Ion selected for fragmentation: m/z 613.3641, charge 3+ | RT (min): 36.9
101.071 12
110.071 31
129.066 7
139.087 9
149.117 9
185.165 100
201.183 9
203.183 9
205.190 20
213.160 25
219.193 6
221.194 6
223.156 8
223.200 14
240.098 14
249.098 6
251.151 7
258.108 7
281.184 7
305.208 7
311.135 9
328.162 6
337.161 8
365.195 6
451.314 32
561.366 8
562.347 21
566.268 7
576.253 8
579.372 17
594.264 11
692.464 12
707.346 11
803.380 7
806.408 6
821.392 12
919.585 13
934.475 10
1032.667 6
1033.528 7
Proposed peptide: VIEQAQHINLLQK(itraq8)
Estimated confidence: near certain, 99%
PTMs: an iTRAQ 8-plex tag on K13; Chemical formula: C75[13C]7H140N23[15N]O23; Mass error: -1.3 ppm; Cleavages seen: 7 of 12; Order not shown by the fragments: V1-I2, E3-H7
Fragment ions: y1+ 451.314, y2+ 579.372, y3+ 692.464, y5+ 919.585, y6+ 1032.667, b2+ 213.160, b7+ 806.408, b9+ 1033.528, y2-H2O+ 561.366, y2-NH3+ 562.347, a2+ 185.165, internal HI-CO 223.156, internal EQ-H2O 240.098, internal HI 251.151, internal EQ 258.108, internal QAQ 328.162, internal AQH 337.161, immonium Q 101.071, immonium H 110.071

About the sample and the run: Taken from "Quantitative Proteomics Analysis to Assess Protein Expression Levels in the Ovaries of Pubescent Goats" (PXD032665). Source species: Capra hircus. Conditions of this sample: strain: Anhui white goat; material: ovary; itraq mix: prepubertal and pubertal ovaries. The digesting enzyme was trypsin. Recorded on Q Exactive HF.